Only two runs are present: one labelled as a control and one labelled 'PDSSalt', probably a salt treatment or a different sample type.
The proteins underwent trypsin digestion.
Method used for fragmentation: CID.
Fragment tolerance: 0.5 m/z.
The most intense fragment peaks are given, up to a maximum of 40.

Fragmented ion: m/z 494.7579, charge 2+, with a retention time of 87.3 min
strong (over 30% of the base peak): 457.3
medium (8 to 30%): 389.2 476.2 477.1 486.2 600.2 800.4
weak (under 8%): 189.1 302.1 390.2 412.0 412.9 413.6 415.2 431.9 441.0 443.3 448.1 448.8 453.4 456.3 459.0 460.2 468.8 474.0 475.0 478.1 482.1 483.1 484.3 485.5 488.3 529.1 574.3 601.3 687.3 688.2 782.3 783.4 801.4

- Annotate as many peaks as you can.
  189.1 is y2 +LG; 389.2 is y4 +SL; 574.3 is y6 +NA; 415.2 is b3 +DWL; 529.1 is b4 +N; 600.2 is b5 +A; 800.4 is b7 +SL; 782.3 is b7-H2O; 390.2 is y4 isotope; 601.3 is b5 isotope; 783.4 is b7-H2O isotope; 801.4 is b7 isotope

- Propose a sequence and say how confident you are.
  1. DWLNASLLG, firm

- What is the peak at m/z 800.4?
  m/z 800.4 = b7; the first 7 residues (DWLNASL), charge 1+.

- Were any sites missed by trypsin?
  It has none.